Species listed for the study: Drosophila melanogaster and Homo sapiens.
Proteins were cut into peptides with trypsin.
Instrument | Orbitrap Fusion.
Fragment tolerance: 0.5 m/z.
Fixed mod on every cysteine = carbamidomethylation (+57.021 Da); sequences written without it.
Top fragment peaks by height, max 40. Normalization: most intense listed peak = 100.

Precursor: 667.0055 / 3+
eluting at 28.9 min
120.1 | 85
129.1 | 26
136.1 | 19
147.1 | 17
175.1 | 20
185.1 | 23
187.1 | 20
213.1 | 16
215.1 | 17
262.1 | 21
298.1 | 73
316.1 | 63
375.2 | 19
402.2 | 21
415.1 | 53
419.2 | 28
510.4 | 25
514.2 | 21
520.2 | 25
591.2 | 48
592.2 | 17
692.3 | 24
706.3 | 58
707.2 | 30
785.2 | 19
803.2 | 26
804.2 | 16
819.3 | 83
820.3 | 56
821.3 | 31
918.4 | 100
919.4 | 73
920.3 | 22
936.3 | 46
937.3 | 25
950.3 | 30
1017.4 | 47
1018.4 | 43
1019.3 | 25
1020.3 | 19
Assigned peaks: 147.1 = y1 | 262.1 = y2 | 375.2 = y3 | 692.3 = y6 | 821.3 = y7 | 936.3 = y8 | 402.2 = b9(2+) | 950.3 = b10 | 785.2 = b9-H2O or y14(2+) | 803.2 = b9 or y7-H2O | 120.1 = F immonium | 937.3 = y8 isotope
Likeliest peptide: KSGGTLGDSFLDEGFLLDK, firm
Molecular formula: C89H139N21O31; Calculated monoisotopic mass: 1997.9946 Da; Precursor mass error: +0.0 ppm; Cleavages seen: 8 of 18; Taxon: Drosophila melanogaster; Precursor neutral mass: 1997.995 Da; Stretches of unproven order: K1-S9, G14-L16